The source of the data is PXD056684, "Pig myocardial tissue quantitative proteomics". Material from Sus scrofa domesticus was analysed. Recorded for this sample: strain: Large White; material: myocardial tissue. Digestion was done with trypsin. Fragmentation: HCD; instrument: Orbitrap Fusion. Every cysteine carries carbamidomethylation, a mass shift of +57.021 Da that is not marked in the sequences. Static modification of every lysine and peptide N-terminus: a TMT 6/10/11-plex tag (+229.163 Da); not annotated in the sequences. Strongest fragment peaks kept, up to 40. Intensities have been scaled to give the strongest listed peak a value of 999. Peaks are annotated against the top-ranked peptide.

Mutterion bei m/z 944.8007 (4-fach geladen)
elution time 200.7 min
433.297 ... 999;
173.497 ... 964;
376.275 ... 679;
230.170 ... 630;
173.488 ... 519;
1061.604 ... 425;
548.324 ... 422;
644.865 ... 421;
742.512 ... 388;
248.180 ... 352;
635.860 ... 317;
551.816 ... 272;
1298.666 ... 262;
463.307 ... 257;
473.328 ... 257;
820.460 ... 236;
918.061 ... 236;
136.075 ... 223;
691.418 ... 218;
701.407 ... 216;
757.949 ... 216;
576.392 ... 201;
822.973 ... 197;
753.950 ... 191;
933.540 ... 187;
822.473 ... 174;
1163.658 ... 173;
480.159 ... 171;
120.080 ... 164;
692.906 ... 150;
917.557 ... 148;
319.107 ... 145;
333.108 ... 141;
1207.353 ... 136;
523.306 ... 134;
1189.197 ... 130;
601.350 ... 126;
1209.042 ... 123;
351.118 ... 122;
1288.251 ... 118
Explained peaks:
230.170 intact tag
523.306 b6^2+
551.816 b7^2+
601.350 b8^2+
635.860 b9-H2O^2+
644.865 b9^2+
701.407 b10^2+
742.512 y4
753.950 y11^2+
757.949 b11^2+
822.473 b12^2+
822.973 b12^2+ iso1
917.557 y14^2+
918.061 y14^2+ iso1
1163.658 b27^3+
1288.251 y21^2+
Suggested sequence: KEGNASGVSLLEALDTILPPTRPTDKPLR
Confidence: 90%
Modified residues: only the fixed ones; Formula: C159[13C]12H290N41[15N]3O50; Theoretical neutral mass: 3775.1816 Da; Mass error: -2.1 ppm; Backbone bonds with an ion: 11 of 28; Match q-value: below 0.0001; Neutral mass: 3775.174 Da; Stretches of unproven order: K1-S6, A13-D15, T16-L18, P19-D25, K26-P27, L28-R29